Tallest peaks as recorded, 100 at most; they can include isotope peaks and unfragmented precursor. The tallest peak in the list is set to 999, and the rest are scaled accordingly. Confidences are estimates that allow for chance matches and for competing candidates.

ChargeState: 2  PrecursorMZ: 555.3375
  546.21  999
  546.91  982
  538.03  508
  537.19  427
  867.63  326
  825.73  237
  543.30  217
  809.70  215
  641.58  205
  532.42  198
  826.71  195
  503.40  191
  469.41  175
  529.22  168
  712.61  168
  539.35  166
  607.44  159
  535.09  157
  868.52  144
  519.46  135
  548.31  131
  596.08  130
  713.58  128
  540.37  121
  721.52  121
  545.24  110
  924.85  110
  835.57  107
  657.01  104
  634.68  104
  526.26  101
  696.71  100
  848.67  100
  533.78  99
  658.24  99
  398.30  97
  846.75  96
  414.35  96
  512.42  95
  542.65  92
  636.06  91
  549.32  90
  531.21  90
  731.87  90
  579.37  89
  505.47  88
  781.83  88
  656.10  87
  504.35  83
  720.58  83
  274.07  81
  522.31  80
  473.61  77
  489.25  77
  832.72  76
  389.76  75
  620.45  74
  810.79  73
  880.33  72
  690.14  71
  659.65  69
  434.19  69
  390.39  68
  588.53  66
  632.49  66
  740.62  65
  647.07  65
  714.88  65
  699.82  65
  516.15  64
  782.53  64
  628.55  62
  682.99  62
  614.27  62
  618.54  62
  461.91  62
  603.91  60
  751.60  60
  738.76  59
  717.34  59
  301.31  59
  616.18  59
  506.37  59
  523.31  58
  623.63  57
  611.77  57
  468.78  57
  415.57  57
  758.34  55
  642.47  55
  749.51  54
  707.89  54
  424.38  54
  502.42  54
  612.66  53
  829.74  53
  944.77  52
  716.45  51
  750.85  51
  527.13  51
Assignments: y(3) +PGK 301.31, y(4) +L 414.35, y(6) +VQ 641.58, y(7) +A 712.61, y(8) +I 825.73, y(9) +V 924.85, b(4) 398.30, b(5) +A 469.41, b(8) +VQL 809.70, parent-H2O^2 546.21, y(6) isotope 642.47, b(8) isotope 810.79
Proposed sequence: GQVIAVQLPGK (near certain)
Precursor error: +0.0 ppm
Matched intensity: 21%
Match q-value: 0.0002
Observed mass: 1108.660 Da
Stretches of unproven order: G1-Q2, V6-Q7, P9-K11

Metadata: The specimen is from Selaginella moellendorffii. Proteins were cut into peptides with trypsin. Recorded on Orbitrap Fusion Lumos. The fragment scans are low resolution (about ±0.5 m/z).